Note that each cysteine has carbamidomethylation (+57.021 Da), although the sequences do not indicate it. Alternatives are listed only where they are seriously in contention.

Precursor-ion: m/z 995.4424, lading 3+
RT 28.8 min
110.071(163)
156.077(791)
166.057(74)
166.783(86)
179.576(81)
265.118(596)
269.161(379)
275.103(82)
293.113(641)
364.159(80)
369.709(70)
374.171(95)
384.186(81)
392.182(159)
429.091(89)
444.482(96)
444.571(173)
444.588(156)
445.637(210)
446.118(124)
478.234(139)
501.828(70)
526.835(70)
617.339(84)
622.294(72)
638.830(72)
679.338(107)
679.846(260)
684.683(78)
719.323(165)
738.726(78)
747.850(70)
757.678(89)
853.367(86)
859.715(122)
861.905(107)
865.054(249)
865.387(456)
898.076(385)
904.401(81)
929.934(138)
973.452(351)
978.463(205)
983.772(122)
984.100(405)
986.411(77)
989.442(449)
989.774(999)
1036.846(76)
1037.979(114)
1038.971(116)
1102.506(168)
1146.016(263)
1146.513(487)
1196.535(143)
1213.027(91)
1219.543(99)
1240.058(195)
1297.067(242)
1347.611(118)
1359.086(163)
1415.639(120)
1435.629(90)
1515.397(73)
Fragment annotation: 110.071 [immonium H]; 156.077 [y1]; 265.118 [a2]; 269.161 [y2]; 275.103 [b2-H2O]; 293.113 [b2]; 374.171 [b3-H2O]; 384.186 [y3]; 392.182 [b3]; 617.339 [y10++]; 622.294 [y5-H2O]; 865.054 [y22+++]; 865.387 [y22+++ isotope]; 898.076 [y23+++]; 929.934 [y15++]; 973.452 [y16++]; 989.442 [parent-H2O+++]; 989.774 [parent-NH3+++]; 1037.979 [y17++]; 1102.506 [y18++]; 1146.016 [y19++]; 1146.513 [y19++ isotope]; 1196.535 [y20++]; 1240.058 [y21++]; 1297.067 [y22++]
Potential peptides: {"EYVNSTSEESHDEDEIRPVQQQDLH": "very high, 99%"}
Modified residues: none; Molecular formula: C123H186N36O51; Theoretical neutral mass: 2983.3068 Da; Mass error: -0.5 ppm; Intensity explained: 63%; Order taken from the database: E1-Y2, H11-E15, I16-Q22

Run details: Material from Homo sapiens was analysed. For these spectra the fragmentation method was HCD.